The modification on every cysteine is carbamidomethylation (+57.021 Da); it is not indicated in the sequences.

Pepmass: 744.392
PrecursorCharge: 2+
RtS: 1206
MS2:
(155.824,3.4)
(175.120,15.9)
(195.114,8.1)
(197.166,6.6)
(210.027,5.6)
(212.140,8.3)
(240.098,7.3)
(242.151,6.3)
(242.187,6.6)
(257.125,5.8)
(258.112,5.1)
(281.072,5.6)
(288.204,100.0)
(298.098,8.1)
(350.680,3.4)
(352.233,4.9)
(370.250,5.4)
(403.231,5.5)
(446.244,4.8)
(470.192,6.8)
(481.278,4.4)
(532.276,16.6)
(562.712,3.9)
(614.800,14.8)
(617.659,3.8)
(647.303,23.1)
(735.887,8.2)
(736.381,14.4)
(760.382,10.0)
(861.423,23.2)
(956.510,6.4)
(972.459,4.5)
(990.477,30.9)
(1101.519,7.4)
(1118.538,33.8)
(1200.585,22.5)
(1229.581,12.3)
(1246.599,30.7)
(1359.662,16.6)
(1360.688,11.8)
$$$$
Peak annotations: y1 (175.120), y2 (288.204), y3 (403.231), y4 (532.276), y5 (647.303), y6 (760.382), y7 (861.423), y8 (990.477), y9 (1118.538), y10 (1246.599), y11 (1359.662), b2 (242.187), b3 (370.250), b8 (956.510), b10 (1200.585), y8-H2O (972.459), y9-NH3 (1101.519), y10-NH3 (1229.581), y10-H2O^2 (614.800), b3-H2O (352.233), b4-NH3 (481.278), parent-NH3^2 (735.887), internal QE-H2O (240.098), internal IQ (242.151), internal QQ (257.125), internal QE (258.112)
Possible identities:
* KIQQETIDEDIR, 99%
PTMs: none; Calculated mass: 1486.7627 Da; Share of listed intensity explained: 82%; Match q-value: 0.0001

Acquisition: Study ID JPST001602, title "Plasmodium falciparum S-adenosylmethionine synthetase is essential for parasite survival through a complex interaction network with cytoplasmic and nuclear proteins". Sample conditions: organism: Plasmodium falciparum; strain: NF54; extract: streptavidin pull-down of biotinylated proteins; method: nanoLC-MS/MS Orbitrap Exploris 480 DDA positive mode. The peptides come from proteins digested with trypsin. Fragmentation used: HCD.